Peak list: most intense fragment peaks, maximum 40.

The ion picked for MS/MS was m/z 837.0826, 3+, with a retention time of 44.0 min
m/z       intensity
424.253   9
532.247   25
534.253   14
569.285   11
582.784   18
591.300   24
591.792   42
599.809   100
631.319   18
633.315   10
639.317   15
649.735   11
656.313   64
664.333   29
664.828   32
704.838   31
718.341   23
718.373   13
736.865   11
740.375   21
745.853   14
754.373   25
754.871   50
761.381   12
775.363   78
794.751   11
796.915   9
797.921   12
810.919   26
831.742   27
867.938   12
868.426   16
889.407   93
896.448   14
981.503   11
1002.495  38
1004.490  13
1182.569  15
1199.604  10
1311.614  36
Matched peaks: 532.247 (y5), 631.319 (y6), 718.341 (y7), 775.363 (y8), 889.407 (y9), 1002.495 (y10), 599.809 (y12++), 664.333 (y13++), 639.317 (b5), 1182.569 (b10), 591.792 (b10++), 1311.614 (b11), 656.313 (b11++), 704.838 (b12++), 754.373 (b13++), 810.919 (b14++), 867.938 (b15++), 896.448 (b16++), 591.300 (y12-NH3++), 582.784 (b10-H2O++), 424.253 (int PVLN)
Top hit: WTHTLLDDTVEPVLNGSVDANGR - 90%
Modifications: none; Precursor mass error: +0.6 ppm; Explained intensity: 70%; Source protein: Major capsid protein (14, Q9B0A7); Measured neutral mass: 2508.226 Da; Order not fixed by the main ion series: W1-L5, L6-V10, D19-R23

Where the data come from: The sample material stems from Mycobacterium phage Bxb1. Sample conditions: material: purified phage particles; extract: SDS lysate, S-trap tryptic digest. Enzyme used for proteolysis: trypsin. Note that the instrument was timsTOF Pro 2.